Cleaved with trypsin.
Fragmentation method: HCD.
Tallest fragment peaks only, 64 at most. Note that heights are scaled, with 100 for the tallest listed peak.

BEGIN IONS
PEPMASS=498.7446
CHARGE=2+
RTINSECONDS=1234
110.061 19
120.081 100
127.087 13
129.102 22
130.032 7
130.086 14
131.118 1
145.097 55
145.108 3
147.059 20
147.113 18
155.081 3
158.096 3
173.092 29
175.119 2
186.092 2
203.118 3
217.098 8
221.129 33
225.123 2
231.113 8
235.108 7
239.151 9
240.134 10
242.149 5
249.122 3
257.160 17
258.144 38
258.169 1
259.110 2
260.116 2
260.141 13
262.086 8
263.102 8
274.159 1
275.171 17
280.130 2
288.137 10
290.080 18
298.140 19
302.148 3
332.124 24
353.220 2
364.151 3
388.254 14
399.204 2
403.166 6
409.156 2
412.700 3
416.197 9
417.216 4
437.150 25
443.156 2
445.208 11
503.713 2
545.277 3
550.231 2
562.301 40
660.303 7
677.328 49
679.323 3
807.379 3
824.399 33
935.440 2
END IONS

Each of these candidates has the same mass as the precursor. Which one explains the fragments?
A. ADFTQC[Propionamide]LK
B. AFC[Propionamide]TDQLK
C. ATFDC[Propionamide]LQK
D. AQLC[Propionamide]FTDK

C (ATFDC[Propionamide]LQK). Matched ions (b and y): 2 for A, 2 for B, 8 for C and 2 for D.

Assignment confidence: probable, 90%
Fragment assignments: 120.081 is immonium F; 129.102 is y1-H2O; 130.086 is y1-NH3; 145.097 is a2; 147.113 is y1; 155.081 is b2-H2O; 173.092 is b2; 221.129 is internal TF-CO; 231.113 is internal TF-H2O; 235.108 is internal FD-CO; 242.149 is internal LQ; 249.122 is internal TF; 257.160 is y2-H2O; 258.144 is y2-NH3; 260.141 is internal C[Propionamide]L-CO; 262.086 is internal DC[Propionamide]-CO; 263.102 is internal FD; 275.171 is y2; 288.137 is internal C[Propionamide]L; 290.080 is internal DC[Propionamide]; 302.148 is b3-H2O; 364.151 is internal TFD; 388.254 is y3; 403.166 is internal DC[Propionamide]L; 412.700 is y6++; 416.197 is internal C[Propionamide]LQ; 437.150 is internal FDC[Propionamide]; 545.277 is y4-NH3; 550.231 is internal FDC[Propionamide]L; 562.301 is y4; 660.303 is y5-NH3; 677.328 is y5; 807.379 is y6-NH3; 824.399 is y6